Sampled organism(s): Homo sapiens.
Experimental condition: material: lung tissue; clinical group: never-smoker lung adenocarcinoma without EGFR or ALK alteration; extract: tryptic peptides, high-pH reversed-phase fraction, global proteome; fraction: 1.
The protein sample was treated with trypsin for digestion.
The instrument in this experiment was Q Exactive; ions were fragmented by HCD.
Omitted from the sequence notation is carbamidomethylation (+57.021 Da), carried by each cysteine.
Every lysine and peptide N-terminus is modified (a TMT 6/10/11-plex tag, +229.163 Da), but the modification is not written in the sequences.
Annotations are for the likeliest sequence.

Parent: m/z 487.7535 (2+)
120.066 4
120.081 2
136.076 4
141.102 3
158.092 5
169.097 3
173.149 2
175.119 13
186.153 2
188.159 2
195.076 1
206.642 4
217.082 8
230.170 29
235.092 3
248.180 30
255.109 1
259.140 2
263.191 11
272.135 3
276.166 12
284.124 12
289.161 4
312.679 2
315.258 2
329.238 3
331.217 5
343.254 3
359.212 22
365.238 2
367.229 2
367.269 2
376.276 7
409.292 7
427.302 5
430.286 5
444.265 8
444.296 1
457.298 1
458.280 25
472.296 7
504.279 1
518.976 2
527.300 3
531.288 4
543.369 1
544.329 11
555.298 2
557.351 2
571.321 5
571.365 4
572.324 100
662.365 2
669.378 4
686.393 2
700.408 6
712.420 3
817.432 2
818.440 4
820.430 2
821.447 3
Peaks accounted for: {"120.07": "y1 +T", "235.09": "y2 +D", "359.21": "b1 +E", "458.28": "b2 +V", "572.32": "b3 +N", "669.38": "b4 +P", "217.08": "y2-H2O", "555.30": "b3-NH3", "331.22": "a1", "430.29": "a2", "544.33": "a3", "141.10": "int. PA-CO", "169.10": "int. PA", "284.12": "int. PAD", "230.17": "intact tag"}
Rank 1: EVNPADT [near certain, 99%]
Elemental formula: C38[13C]4H68N9[15N]O16
Calculated monoisotopic mass: 973.4919 Da
Precursor mass error: +0.5 ppm
Explained intensity: 55%
Bonds covered: 6 of 6
Observed mass: 973.492 Da